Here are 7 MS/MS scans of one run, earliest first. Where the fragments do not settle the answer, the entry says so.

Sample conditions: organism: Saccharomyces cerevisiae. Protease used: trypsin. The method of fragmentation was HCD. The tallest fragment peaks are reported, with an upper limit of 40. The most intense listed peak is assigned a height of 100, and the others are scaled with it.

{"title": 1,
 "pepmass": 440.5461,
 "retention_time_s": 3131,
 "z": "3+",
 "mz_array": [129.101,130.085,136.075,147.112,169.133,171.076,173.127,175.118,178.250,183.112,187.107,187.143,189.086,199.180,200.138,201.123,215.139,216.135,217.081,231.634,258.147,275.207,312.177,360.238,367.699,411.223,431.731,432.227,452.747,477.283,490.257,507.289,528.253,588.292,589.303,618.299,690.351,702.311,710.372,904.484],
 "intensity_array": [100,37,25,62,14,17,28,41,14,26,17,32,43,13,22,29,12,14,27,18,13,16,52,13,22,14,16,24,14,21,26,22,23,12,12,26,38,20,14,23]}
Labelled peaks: {"y1": 175.118, "y2": 312.177, "b3": 490.257, "y4": 528.253, "y6": 702.311}
Proposed sequence: RFWQSSTDHR (strong, 85%)
Molecular formula: C57H82N20O17
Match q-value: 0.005

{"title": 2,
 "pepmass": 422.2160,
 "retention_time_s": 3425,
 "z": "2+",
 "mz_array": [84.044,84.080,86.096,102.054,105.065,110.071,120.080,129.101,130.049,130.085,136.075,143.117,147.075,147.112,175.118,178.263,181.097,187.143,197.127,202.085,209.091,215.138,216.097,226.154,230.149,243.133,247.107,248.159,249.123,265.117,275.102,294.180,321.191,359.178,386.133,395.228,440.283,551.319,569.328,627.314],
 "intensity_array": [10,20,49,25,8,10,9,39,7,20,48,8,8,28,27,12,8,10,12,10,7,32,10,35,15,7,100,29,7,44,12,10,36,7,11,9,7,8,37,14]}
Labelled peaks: none made
Proposed sequence: unidentified

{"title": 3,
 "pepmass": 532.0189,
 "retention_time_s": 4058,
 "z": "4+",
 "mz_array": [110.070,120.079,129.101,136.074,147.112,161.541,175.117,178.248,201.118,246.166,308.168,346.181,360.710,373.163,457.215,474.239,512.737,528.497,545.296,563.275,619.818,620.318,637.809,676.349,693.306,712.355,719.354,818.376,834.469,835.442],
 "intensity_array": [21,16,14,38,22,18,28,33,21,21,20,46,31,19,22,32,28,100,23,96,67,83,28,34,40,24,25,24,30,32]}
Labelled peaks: none made
Proposed sequence: no reliable match

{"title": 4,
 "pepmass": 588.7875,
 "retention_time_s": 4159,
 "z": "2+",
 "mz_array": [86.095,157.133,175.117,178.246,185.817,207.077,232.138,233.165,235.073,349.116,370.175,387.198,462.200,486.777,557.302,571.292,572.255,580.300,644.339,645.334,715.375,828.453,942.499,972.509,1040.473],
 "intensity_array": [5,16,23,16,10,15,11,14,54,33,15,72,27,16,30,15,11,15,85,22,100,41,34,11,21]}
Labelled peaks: none made
Proposed sequence: not identified

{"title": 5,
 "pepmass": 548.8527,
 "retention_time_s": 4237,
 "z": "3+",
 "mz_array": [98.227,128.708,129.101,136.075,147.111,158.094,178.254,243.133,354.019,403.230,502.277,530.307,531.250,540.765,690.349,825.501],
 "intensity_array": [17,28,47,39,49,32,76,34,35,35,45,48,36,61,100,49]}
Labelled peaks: none made
Proposed sequence: unidentified

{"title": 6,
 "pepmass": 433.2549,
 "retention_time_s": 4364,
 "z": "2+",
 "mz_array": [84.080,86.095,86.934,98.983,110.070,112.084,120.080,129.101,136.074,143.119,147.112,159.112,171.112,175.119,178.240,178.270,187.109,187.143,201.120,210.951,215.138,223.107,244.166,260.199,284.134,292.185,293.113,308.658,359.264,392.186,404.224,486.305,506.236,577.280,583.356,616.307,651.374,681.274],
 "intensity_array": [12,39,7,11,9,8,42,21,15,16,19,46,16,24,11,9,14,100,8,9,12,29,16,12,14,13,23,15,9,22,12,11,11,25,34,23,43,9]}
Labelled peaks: {"immonium K-NH3": 84.080, "immonium L/I": 86.095, "y1-H2O": 129.101, "immonium Y": 136.074, "y1": 147.112, "a2": 187.143, "b2": 215.138, "y2": 260.199, "y3": 359.264, "y5": 651.374}
Proposed sequence: TIYEVIK (weak, 45%)

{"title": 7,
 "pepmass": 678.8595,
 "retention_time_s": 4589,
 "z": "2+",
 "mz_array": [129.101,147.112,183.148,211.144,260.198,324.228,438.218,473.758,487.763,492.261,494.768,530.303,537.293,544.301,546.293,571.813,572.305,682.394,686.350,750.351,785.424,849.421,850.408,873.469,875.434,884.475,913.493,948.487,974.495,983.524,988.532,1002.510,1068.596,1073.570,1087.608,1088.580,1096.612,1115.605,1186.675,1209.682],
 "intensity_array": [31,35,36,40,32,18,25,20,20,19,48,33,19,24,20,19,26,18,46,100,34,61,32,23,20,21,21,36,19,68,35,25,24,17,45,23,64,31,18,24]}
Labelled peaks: none made
Proposed sequence: unidentified